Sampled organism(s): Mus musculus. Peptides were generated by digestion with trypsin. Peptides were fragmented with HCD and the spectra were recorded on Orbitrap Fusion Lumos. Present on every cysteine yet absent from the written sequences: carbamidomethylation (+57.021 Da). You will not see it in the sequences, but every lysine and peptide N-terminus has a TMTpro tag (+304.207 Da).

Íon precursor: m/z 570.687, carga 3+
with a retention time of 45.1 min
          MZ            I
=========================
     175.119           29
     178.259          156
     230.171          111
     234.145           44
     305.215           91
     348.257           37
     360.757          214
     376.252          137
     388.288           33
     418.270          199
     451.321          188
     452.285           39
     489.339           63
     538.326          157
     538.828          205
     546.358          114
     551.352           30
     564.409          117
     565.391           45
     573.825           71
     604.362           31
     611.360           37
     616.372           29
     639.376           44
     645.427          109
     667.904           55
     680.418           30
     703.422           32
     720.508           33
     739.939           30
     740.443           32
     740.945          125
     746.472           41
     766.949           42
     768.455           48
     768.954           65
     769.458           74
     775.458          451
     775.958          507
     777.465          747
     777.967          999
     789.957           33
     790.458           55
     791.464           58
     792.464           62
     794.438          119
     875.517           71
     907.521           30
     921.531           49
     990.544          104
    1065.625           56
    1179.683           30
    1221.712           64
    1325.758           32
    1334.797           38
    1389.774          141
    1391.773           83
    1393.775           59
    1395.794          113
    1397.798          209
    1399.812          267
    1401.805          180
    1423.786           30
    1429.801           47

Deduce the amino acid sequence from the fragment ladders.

For precursor m/z 570.687 and charge 3+: neutral mass 1709.039 Da.

From a start of water plus a proton (19.018), the y ions read from the C-terminal end:
y1 451.321: +432.303 = K(+304.21)
y2 564.409: +113.088 = L/I
y3 720.508: +156.099 = R
y 1065.625: +345.117 = a gap, not read here
y 1221.712: +156.087 = perhaps R, or G + V (order unknown)
y 1334.797: +113.085 = L/I
Spacing between the final y ion and MH+: 375.25 = A with the terminal +304.21

Reading the b ions from the N-terminus, with a proton (1.007) as the start:
b1 376.252: +375.245 = A with the terminal +304.21
b2 489.339: +113.087 = L/I
b3 546.358: +57.019 = G
b4 645.427: +99.069 = V
b5 746.472: +101.045 = T
b6 875.517: +129.045 = E
b7 990.544: +115.027 = D
Subtract the last b ion from the whole peptide (MH+, less water): 701.49 = a gap, not read here

The peptide matched here is ALGVTEDRLK; its mass is calculated as 1709.033 Da. Note that the steps do not separate L from I.

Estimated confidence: 99%
Fragment assignments: [(305.215, "cleaved tag"), (348.257, "a1"), (360.757, "y3++"), (376.252, "b1"), (418.270, "y4++"), (451.321, "y1"), (489.339, "b2"), (546.358, "b3"), (564.409, "y2"), (573.825, "b8++"), (611.360, "y8++"), (645.427, "b4"), (667.904, "y9++"), (720.508, "y3"), (746.472, "b5"), (875.517, "b6"), (990.544, "b7"), (1065.625, "y6"), (1221.712, "y8"), (1334.797, "y9")]